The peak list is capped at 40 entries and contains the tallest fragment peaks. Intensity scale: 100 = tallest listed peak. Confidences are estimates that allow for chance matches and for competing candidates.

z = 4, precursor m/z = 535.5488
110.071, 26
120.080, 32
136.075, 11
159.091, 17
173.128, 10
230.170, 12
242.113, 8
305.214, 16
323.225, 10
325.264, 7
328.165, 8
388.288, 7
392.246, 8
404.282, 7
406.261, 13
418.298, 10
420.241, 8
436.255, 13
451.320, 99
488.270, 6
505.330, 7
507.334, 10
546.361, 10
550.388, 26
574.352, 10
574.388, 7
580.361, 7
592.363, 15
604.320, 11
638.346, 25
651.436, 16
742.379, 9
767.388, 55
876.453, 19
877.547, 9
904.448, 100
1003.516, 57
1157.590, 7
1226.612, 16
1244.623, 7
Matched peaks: y1+ +K(+304.21) at 451.320, y2+ +V at 550.388, y3+ +T at 651.436, b3+ +(+304.21)-FAD at 638.346, b4+ +E at 767.388, b5+ +H at 904.448, b6+ +V at 1003.516, b8+ +PG at 1157.590, b9+ +S at 1244.623, y5-H2O+ at 877.547, b9-H2O+ at 1226.612, a5+ at 876.453, int PGS at 242.113, immonium H at 110.071, immonium F at 120.080, tag ion at 305.214
Top hit: (+304.21)-FADEHVPGSPFTVK(+304.21)
Conf.: 0.99
Mods: a TMTpro tag on the N-terminus and a TMTpro tag on K14; Monoisotopic mass: 2138.1657 Da; Share of listed intensity explained: 69%; Backbone bonds with an ion: 9 of 13; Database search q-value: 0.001; Source protein: Filamin-B (Flnb, Q80X90); Observed mass: 2138.166 Da; Order not fixed by the main ion series: F1-D3, P7-G8, P10-F11

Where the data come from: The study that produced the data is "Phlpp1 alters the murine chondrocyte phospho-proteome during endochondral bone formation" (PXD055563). The specimen is from Mus musculus. Sample conditions: material: chondrocytes; extract: total protein (unenriched); fraction: 08. Protein digestion was performed with trypsin. The instrument was Orbitrap Fusion Lumos.